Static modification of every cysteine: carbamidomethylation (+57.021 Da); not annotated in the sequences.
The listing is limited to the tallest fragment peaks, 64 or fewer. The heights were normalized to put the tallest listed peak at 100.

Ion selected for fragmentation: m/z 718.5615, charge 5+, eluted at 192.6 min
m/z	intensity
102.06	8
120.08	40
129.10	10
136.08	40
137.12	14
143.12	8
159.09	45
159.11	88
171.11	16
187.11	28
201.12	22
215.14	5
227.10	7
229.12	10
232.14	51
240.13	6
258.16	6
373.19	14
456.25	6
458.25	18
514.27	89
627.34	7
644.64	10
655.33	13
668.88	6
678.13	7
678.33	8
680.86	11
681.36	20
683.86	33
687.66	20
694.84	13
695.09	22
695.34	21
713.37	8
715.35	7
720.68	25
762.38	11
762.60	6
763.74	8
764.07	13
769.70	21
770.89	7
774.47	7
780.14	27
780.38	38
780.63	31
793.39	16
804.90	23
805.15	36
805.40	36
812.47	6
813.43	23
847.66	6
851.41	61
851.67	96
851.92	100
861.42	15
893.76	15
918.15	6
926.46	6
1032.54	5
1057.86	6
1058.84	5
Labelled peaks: 102.06 (imm E) | 120.08 (imm F) | 159.09 (imm W) | 159.11 (a2) | 187.11 (b2) | 232.14 (y2) | 373.19 (b3) | 458.25 (y8 2+) | 514.27 (y14 3+) | 644.64 (y17 3+) | 687.66 (y18 3+) | 720.68 (y19 3+) | 762.38 (y14-NH3 2+) | 769.70 (y20 3+) | 770.89 (y14 2+) | 793.39 (y21 3+) | 813.43 (b7) | 861.42 (y23 3+) | 893.76 (y24 3+)
What it could be:
* SVWVARNPPGFAFVEFEDPRDAADAVRELDGR (0.90)
Precursor error: +4.6 ppm
Share of listed intensity explained: 39%
Cleavages seen: 13 of 31
Taxon: Homo sapiens
Neutral mass: 3587.771 Da
Order not fixed by the main ion series: S1-V2, V4-N7, G10-F11, F16-D18, P19-D24, A25-D30, G31-R32

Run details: The sample was sourced from Homo sapiens. Conditions of this sample: material: prostate tissue (FFPE radical prostatectomy); extract: whole cell protein extract, SAX fractionated; method: Super-SILAC spike-in reference, Q Exactive. Digested with trypsin. Fragmentation by HCD.